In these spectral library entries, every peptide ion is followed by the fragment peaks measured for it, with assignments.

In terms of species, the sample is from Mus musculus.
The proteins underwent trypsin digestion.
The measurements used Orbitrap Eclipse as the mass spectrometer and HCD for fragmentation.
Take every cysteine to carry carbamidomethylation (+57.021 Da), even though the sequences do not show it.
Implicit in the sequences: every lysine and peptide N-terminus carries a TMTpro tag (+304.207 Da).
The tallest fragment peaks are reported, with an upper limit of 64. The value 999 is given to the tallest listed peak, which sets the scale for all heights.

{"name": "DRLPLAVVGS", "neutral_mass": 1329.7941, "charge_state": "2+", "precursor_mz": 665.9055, "mass_to_charge": [145.061, 157.097, 163.071, 171.149, 181.603, 183.149, 199.144, 230.170, 244.129, 262.139, 282.181, 288.674, 305.214, 381.250, 385.230, 420.241, 436.288, 441.772, 450.285, 451.320, 471.806, 477.290, 485.804, 521.341, 534.845, 535.338, 559.316, 564.403, 570.875, 576.343, 584.872, 613.383, 622.388, 656.899, 672.400, 689.427, 741.462, 790.463, 871.568, 882.537, 899.562, 911.567, 942.606, 953.573, 970.600, 980.604, 1041.674, 1052.641, 1069.669, 1083.624, 1101.638, 1140.743, 1152.644, 1155.652, 1158.661, 1168.736, 1169.665, 1170.664, 1172.675, 1173.675, 1175.684, 1198.660, 1200.666, 1204.682], "height": [47, 65, 66, 47, 68, 37, 41, 73, 62, 56, 63, 52, 44, 56, 206, 70, 162, 107, 153, 87, 271, 83, 895, 595, 103, 999, 59, 42, 234, 57, 516, 255, 116, 87, 310, 36, 99, 41, 53, 101, 72, 281, 160, 207, 415, 38, 437, 57, 433, 49, 68, 101, 103, 59, 76, 43, 580, 831, 357, 522, 665, 56, 61, 47], "assignment": ["y2-H2O+", "int. VG", "y2+", "int. VV-CO", "", "", "int. VV", "", "y3-H2O+", "y3+", "int. PLA", "", "cleaved tag", "int. PLAV", "", "b1+", "", "b5-NH3++", "b5++", "", "", "b6-NH3++", "b6++", "", "", "b7++", "b2-NH3+", "", "", "b2+", "b8++", "b9++", "", "precursor-H2O++", "b3-NH3+", "b3+", "", "", "a5+", "b5-NH3+", "b5+", "y9+", "a6+", "b6-NH3+", "b6+", "", "a7+", "b7-NH3+", "b7+", "", "", "a8+", "", "", "", "b8+", "", "", "", "", "", "", "", ""]}
Certainty: 99%